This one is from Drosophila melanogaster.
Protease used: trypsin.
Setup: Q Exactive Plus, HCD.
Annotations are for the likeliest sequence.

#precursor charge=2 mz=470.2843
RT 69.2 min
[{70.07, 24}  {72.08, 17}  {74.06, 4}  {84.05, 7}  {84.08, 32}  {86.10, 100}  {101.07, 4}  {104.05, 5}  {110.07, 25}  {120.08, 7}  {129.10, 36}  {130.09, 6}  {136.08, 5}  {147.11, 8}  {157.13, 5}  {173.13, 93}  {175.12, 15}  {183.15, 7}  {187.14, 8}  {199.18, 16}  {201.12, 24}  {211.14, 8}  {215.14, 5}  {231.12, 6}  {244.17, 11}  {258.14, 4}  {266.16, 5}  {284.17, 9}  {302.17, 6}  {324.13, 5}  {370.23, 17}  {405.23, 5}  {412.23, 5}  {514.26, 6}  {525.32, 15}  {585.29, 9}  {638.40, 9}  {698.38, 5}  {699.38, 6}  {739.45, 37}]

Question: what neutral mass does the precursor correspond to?
It is 938.554 Da, since (m/z − 1.00728) × 2 gives that value.

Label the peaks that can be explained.
74.06 -> imm. T | 84.05 -> imm. Q-NH3 | 84.08 -> imm. K-NH3 | 86.10 -> imm. L/I | 101.07 -> imm. Q | 110.07 -> imm. H | 129.10 -> y1-H2O | 130.09 -> y1-NH3 | 147.11 -> y1 | 173.13 -> a2 | 187.14 -> internal-IT-CO | 201.12 -> b2 | 215.14 -> internal-IT | 266.16 -> y2-H2O | 284.17 -> y2 | 302.17 -> b3 | 370.23 -> y6(2+) | 412.23 -> y3 | 525.32 -> y4 | 638.40 -> y5 | 739.45 -> y6

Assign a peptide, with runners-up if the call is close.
{"SITLLQHK": "99%"}

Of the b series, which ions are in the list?
b2 and b3.

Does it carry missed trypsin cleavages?
No.

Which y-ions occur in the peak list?
y1, y2, y3, y4, y5 and y6.